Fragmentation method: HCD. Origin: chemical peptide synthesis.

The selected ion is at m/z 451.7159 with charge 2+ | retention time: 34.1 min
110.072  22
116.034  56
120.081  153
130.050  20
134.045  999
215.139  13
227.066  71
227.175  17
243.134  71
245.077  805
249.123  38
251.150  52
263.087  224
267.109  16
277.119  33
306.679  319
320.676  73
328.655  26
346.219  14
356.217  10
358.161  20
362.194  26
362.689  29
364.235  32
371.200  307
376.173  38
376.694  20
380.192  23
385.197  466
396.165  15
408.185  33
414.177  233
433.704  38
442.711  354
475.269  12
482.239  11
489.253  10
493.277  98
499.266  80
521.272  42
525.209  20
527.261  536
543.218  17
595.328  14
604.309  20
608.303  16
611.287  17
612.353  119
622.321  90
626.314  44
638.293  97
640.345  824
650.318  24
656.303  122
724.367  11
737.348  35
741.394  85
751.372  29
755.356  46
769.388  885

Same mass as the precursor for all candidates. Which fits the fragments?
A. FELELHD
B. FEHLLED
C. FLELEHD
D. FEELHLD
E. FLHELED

Candidate B, FEHLLED.

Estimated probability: 99%
Fragment annotation: 110.072 = immonium H, 116.034 = y(1)-18, 120.081 = immonium F, 134.045 = y(1), 215.139 = int LE-28, 227.175 = int LL, 243.134 = int LE, 245.077 = y(2)-18, 249.123 = a(2), 251.150 = int HL, 263.087 = y(2), 267.109 = int EH, 277.119 = b(2), 320.676 = b(5)^2+, 356.217 = int LLE, 358.161 = y(3)-18, 364.235 = int HLL, 376.173 = y(3), 380.192 = int EHL, 385.197 = b(6)^2+, 396.165 = b(3)-18, 414.177 = b(3), 442.711 = precursor-18^2+, 489.253 = y(4), 493.277 = int EHLL, 499.266 = a(4), 527.261 = b(4), 608.303 = y(5)-18, 612.353 = a(5), 626.314 = y(5), 640.345 = b(5), 737.348 = y(6)-18, 741.394 = a(6), 751.372 = b(6)-18, 755.356 = y(6), 769.388 = b(6)